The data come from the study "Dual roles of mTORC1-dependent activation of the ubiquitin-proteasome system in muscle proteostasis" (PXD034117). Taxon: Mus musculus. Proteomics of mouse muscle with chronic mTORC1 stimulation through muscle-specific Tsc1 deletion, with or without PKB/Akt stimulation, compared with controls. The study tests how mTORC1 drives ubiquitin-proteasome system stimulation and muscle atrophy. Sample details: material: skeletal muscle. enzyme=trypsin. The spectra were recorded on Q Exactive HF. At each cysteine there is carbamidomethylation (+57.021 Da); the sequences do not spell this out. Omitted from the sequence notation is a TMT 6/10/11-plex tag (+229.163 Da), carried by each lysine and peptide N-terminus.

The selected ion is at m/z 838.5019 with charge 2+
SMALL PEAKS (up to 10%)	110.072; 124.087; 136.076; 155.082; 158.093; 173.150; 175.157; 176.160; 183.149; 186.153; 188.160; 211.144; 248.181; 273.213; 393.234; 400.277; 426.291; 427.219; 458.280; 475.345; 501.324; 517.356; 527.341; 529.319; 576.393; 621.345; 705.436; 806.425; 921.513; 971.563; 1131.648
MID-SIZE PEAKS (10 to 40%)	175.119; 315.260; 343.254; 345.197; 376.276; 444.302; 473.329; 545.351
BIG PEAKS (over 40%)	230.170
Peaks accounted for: y1 at 376.276, y2 at 475.345, y3 at 576.393, y4 at 705.436, y6 at 921.513, y8 at 1131.648, b1 at 343.254, b2 at 444.302, b3 at 545.351, b7 at 971.563, b2-H2O at 426.291, b3-H2O at 527.341, a1 at 315.260, a3 at 517.356, internal PLTD at 427.219, cleaved tag at 230.170
Best match: ITTPLTDQ(deam)TVK
Estimated probability: 99%
Formula: C69[13C]8H132N14[15N]2O24
Calculated monoisotopic mass: 1674.9809 Da
Mass error: +4.9 ppm
Bonds covered: 8 of 10
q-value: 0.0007
Measured neutral mass: 1674.989 Da
Residues the ladder does not order: P4-L5, T6-D7